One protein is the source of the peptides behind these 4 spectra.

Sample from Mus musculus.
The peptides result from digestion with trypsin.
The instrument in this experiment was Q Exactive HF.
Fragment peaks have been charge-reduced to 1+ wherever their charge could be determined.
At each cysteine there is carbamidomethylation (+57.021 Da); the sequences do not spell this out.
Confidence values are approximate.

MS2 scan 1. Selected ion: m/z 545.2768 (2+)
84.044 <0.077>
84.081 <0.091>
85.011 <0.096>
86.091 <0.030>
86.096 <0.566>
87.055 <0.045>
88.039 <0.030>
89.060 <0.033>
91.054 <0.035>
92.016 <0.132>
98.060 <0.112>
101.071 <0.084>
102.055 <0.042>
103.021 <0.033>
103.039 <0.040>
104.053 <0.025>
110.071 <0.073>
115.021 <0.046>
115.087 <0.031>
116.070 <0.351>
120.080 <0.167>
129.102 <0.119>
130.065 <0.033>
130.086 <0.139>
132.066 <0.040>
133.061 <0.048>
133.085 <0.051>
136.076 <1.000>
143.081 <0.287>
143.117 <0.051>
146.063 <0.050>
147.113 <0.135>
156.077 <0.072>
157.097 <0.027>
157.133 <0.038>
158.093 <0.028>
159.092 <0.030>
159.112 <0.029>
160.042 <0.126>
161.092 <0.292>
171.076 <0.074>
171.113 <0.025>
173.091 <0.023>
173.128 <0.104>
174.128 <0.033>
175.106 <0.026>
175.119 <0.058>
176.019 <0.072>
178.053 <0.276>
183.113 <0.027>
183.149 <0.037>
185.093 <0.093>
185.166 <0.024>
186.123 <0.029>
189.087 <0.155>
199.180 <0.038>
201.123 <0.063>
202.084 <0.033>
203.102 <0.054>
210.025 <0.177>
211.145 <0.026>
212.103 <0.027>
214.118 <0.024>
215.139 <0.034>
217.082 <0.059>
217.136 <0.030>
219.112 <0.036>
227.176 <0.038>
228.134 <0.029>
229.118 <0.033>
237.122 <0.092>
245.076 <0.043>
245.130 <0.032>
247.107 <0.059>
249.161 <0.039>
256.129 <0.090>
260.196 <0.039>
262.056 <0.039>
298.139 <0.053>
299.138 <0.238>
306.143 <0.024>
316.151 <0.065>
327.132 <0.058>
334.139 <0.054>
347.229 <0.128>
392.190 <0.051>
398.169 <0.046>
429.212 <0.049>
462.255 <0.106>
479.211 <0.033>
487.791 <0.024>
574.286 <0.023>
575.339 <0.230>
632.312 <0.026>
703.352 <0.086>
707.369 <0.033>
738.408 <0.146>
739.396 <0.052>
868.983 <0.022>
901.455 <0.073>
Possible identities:
#1 STYYLDSLK (99%)
Peak annotations:
84.08	K-NH3 immonium
86.10	L/I immonium
88.04	D immonium
129.10	y1-H2O
130.09	y1-NH3
136.08	Y immonium
147.11	y1
161.09	a2
171.08	b2-H2O
189.09	b2
260.20	y2
298.14	int LDS-H2O
316.15	int LDS
334.14	b3-H2O
347.23	y3
462.26	y4
479.21	int YLDS
575.34	y5
738.41	y6

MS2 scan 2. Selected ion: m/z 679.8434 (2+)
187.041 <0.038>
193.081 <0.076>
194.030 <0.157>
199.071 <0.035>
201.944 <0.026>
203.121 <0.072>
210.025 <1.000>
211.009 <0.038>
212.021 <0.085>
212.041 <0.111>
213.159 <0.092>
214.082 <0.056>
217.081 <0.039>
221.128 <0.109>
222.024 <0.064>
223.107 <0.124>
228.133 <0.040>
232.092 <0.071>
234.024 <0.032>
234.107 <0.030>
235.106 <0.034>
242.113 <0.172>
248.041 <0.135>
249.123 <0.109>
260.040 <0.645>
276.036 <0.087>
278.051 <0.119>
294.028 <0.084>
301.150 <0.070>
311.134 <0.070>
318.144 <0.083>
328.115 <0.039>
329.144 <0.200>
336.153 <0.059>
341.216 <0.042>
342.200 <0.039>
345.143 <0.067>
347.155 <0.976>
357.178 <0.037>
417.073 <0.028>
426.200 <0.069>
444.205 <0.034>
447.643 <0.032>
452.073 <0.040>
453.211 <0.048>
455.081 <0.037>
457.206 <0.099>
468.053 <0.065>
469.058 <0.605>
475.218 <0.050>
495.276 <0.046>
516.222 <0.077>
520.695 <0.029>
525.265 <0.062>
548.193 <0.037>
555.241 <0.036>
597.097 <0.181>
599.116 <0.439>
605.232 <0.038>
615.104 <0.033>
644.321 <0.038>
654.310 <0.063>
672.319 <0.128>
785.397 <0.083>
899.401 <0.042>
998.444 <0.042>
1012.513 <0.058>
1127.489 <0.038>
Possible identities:
#1 LVESEGGLVQPGSS (99%)
Peak annotations:
193.08	y2
213.16	b2
228.13	int GGL
232.09	y3-H2O
242.11	int PGS
329.14	y4-H2O
341.22	int LVQ
342.20	b3
347.16	y4
357.18	int EGGL
457.21	y5-H2O
475.22	y5
644.32	a7
654.31	b7-H2O
672.32	b7
785.40	b8
1012.51	b10

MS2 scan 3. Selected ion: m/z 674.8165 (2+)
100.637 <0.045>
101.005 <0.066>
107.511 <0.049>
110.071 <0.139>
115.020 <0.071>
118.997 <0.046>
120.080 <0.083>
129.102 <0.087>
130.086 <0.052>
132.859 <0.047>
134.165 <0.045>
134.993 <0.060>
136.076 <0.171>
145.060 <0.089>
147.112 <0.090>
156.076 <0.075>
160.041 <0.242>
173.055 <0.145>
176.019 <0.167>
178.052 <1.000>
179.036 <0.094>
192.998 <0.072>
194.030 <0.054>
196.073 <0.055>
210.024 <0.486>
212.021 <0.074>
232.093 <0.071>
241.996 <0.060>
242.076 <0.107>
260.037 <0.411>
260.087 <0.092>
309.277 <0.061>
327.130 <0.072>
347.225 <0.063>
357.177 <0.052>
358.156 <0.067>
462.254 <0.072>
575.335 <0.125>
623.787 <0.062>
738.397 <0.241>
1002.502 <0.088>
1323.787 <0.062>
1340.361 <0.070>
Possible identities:
#1 DGSSTYYLDSLK (99%)
Peak annotations:
129.10	y1-H2O
130.09	y1-NH3
136.08	Y immonium
145.06	a2
147.11	y1
173.06	b2
232.09	a3
242.08	b3-H2O
260.09	b3
347.23	y3
462.25	y4
575.34	y5
738.40	y6
1002.50	y8

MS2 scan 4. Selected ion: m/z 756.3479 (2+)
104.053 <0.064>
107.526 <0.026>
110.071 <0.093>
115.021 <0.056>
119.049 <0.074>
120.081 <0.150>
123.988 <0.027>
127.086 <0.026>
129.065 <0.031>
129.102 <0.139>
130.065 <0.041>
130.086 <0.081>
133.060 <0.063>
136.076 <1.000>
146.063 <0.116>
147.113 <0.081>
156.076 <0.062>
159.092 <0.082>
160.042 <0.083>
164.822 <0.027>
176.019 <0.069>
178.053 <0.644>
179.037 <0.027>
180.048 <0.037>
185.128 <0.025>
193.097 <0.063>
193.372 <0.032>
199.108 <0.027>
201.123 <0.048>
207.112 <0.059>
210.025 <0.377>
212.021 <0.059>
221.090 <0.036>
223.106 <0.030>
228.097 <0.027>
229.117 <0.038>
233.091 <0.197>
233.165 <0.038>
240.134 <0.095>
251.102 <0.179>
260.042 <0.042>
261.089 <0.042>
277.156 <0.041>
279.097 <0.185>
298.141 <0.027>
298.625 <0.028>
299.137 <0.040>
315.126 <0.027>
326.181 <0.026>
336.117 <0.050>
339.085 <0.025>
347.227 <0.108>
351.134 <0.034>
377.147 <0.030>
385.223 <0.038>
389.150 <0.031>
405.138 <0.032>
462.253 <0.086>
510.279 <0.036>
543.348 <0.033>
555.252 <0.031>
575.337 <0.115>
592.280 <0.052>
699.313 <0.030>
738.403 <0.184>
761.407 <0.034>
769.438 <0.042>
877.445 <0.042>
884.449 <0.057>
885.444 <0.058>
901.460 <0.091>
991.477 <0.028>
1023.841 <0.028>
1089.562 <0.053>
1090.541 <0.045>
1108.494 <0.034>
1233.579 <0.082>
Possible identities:
#1 YDGSSTYYLDSLK (99%)
Peak annotations:
129.10	y1-H2O
130.09	y1-NH3
136.08	Y immonium
147.11	y1
251.10	a2
261.09	b2-H2O
279.10	b2
336.12	b3
347.23	y3
405.14	b4-H2O
462.25	y4
575.34	y5
738.40	y6
884.45	y7-NH3
885.44	y7-NH3 isotope
901.46	y7
1233.58	y11

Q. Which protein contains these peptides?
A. Immunoglobulin heavy variable 5-16 (Ighv5-16, A0A0B4J1P4).

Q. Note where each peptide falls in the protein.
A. LVESEGGLVQPGSS (23-36), YDGSSTYYLDSLK (72-84), DGSSTYYLDSLK (73-84), STYYLDSLK (76-84).

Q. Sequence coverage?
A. 27 of 117 residues; coverage 23%.